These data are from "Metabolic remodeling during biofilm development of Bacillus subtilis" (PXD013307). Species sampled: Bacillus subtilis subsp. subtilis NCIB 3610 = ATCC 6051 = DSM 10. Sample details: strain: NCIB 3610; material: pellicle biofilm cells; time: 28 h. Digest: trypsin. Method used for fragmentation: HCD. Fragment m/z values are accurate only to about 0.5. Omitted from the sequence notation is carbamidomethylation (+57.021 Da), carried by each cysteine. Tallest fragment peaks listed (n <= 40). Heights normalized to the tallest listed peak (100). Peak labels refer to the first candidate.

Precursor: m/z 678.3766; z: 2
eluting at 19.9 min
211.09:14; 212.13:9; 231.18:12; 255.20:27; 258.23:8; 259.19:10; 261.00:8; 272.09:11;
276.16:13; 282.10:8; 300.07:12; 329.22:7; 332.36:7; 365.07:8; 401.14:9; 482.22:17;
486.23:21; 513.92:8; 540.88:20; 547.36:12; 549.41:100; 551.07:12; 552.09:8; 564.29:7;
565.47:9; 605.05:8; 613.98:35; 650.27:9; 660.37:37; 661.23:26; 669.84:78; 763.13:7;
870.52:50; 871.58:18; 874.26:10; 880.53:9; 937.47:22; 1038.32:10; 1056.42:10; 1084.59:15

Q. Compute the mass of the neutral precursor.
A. 1354.739 Da, where the mass equals 2 times (m/z − 1.00728).

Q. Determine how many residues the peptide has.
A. It has 11 residues.

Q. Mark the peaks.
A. {"272.09": "y2", "482.22": "y4", "870.52": "y7", "513.92": "y8²⁺", "549.41": "y9²⁺", "613.98": "y10²⁺", "259.19": "b2", "486.23": "b4", "874.26": "b7", "1084.59": "b9", "255.20": "y2-NH3", "605.05": "y10-H2O²⁺", "231.18": "a2", "669.84": "precursor-H2O²⁺", "871.58": "y7 13C"}

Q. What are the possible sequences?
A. EEARPYKPLPR - 99%